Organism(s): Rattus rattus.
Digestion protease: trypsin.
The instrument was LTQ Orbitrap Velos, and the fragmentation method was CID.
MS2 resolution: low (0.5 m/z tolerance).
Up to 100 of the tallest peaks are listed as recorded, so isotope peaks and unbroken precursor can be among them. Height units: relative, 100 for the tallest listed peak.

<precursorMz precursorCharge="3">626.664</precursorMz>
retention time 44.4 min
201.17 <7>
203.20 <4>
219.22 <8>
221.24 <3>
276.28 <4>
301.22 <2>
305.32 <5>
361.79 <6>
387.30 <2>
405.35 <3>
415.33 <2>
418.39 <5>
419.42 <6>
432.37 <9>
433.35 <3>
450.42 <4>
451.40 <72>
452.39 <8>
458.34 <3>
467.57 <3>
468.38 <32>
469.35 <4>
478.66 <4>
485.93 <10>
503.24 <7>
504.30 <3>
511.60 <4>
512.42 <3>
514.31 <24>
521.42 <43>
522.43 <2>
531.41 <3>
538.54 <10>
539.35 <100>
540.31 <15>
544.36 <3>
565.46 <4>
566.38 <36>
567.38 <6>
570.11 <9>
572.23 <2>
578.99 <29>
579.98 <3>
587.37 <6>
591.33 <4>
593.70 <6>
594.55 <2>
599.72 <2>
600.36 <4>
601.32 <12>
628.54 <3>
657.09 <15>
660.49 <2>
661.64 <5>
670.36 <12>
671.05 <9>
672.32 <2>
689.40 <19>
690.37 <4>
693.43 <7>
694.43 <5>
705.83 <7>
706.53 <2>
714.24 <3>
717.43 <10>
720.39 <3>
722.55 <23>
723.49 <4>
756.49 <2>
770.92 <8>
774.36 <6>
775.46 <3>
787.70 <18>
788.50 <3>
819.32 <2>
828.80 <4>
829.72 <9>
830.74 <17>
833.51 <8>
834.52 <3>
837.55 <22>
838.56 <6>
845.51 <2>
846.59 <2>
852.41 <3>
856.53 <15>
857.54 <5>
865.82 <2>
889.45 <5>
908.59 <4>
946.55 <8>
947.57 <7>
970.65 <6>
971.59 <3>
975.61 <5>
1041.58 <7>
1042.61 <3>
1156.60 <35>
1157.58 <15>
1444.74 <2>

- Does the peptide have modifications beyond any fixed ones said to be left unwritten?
  Affirmative: an iTRAQ 8-plex tag on the N-terminus and an iTRAQ 8-plex tag on K12.

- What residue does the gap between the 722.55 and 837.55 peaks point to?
  For a gap of 115.00, the match is aspartate (D), with residue mass 115.03.

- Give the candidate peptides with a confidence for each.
  (+304.21)-YAPGYNADVGDK(+304.21) - 0.99

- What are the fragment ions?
  539.35 -> b2 | 451.40 -> y1 | 521.42 -> b7²⁺ or b2-H2O | 566.38 -> y2 | 1156.60 -> b8 | 468.38 -> b1 | 578.99 -> b8²⁺ | 722.55 -> y4 | 837.55 -> y5 | 540.31 -> b2 iso1 | 1157.58 -> b8 iso1 | 856.53 -> b5 | 657.09 -> b10²⁺ | 670.36 -> y10²⁺ | 485.93 -> b6²⁺ | 570.11 -> b8-H2O²⁺ | 452.39 -> y1 iso1 | 1041.58 -> b7 | 693.43 -> b4 | 970.65 -> b6 | 567.38 -> y2 iso1 | 857.54 -> b5 iso1 | 469.35 -> b1 iso1 | 723.49 -> y4 iso1 | 908.59 -> y6 | 971.59 -> b6 iso1 | 1042.61 -> b7 iso1

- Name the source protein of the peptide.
  NADH dehydrogenase [ubiquinone] 1 alpha subcomplex subunit 10, mitochondrial (Ndufa10, Q561S0, Rattus norvegicus), residues 339 to 350 (shared; other genes: 1).

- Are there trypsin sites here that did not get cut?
  Missed sites: 0.

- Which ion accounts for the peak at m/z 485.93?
  m/z 485.93 is assigned as b6²⁺, that is, the first 6 residues (YAPGYN), charge 2+.